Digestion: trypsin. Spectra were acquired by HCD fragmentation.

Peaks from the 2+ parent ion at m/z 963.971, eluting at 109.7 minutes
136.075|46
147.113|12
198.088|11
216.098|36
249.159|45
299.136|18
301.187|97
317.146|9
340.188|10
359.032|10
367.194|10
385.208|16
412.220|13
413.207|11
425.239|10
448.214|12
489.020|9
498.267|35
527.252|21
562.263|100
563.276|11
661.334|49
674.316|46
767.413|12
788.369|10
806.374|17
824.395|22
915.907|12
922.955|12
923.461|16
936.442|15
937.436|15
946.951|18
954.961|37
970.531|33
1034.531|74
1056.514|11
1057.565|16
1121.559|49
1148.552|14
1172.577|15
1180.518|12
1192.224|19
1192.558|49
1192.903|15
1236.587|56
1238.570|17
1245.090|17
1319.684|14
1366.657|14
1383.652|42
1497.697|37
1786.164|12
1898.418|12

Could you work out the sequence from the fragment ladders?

The neutral mass of the precursor (m/z 963.971, 2+) is 1925.927 Da.

y ions: C-terminus first, starting mass water plus a proton (19.018):
y1 147.113: +128.095 = K
y3 301.187: +154.074 = a gap (could be G + P, in either order)
y4 448.214: +147.027 = M(+15.99)
y 562.263: +114.049 = a gap consistent with N, or G + G
y 661.334: +99.071 = V
y 824.395: +163.061 = Y
y 1034.531: +210.136 = a gap (could be L/I + P, in either order)
y 1121.559: +87.028 = S
y 1236.587: +115.028 = D
y 1383.652: +147.065 = F
y 1497.697: +114.045 = N
Beyond the last y ion, up to the whole peptide (MH+): 429.24 = a stretch that the mass alone does not identify

b fragments, read from the N-terminus, starting with one proton (1.007):
b2 216.098: +215.091 = a gap (could be N + T, or Q + S, in either order)
b3 317.146: +101.048 = T
b 806.374: +489.228 = a stretch that the mass alone does not identify

b 317.146 plus y 1497.697 differs from the neutral mass plus two protons by 113.10 = L/I

What the steps support is [215.091]TLNFDS[210.136]YV[114.049]M(ox)[154.074]K; they leave the rest open. Each L may be isoleucine.

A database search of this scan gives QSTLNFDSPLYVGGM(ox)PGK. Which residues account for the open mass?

QS weighs 215.091, for the gap of 215.091.
PL weighs 210.137, for the gap of 210.136.
GG weighs 114.043, for the gap of 114.049.
PG weighs 154.074, for the gap of 154.074.
Peptide mass: 1925.919 Da (calculated).

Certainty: confident, 99%
Peak annotations: 136.075 = Y immonium, 147.113 = y1, 198.088 = b2-H2O, 216.098 = b2, 299.136 = b3-H2O, 301.187 = y3, 317.146 = b3, 412.220 = b4-H2O, 413.207 = b4-NH3, 448.214 = y4, 498.267 = y6-CH4SO, 527.252 = b5-NH3, 562.263 = y6, 661.334 = y7, 674.316 = b6-NH3, 788.369 = b7-H2O, 806.374 = b7, 824.395 = y8, 954.961 = parent-H2O++, 970.531 = y10-CH4SO, 1034.531 = y10, 1057.565 = y11-CH4SO, 1121.559 = y11, 1236.587 = y12, 1383.652 = y13, 1497.697 = y14